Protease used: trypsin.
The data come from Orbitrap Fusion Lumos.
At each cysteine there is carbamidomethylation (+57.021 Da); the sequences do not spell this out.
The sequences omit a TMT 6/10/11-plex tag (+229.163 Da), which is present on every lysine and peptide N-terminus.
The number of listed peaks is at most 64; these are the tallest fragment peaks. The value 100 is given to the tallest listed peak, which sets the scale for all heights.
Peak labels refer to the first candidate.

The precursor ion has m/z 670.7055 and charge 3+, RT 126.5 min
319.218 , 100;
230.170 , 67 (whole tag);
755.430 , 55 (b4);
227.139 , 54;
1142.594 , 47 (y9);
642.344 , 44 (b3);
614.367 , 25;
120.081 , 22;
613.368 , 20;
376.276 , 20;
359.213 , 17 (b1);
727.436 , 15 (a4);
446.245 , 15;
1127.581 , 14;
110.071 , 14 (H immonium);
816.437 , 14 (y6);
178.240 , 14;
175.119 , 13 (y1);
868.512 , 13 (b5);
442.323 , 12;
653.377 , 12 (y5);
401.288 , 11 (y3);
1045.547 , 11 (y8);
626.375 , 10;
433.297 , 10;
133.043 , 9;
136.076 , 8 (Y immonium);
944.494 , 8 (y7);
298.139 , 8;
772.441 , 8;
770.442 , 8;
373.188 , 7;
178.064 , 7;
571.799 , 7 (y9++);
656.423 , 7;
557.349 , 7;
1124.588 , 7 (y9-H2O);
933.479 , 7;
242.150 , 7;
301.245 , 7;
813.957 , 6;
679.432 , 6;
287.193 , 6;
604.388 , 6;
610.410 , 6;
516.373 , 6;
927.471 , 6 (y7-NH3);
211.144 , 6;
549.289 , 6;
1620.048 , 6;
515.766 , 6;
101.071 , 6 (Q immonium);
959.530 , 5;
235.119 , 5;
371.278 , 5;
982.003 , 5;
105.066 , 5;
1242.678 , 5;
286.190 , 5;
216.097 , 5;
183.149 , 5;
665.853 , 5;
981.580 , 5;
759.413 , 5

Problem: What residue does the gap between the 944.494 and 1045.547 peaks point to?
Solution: The difference is 101.053, which corresponds to threonine (T), residue mass 101.048.

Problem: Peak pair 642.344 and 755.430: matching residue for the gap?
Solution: The gap amounts to 113.086; the matching residue is leucine or isoleucine (L/I) at residue mass 113.084.

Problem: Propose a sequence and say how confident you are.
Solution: EPWLLPTQYHDIIR [confident, 99%]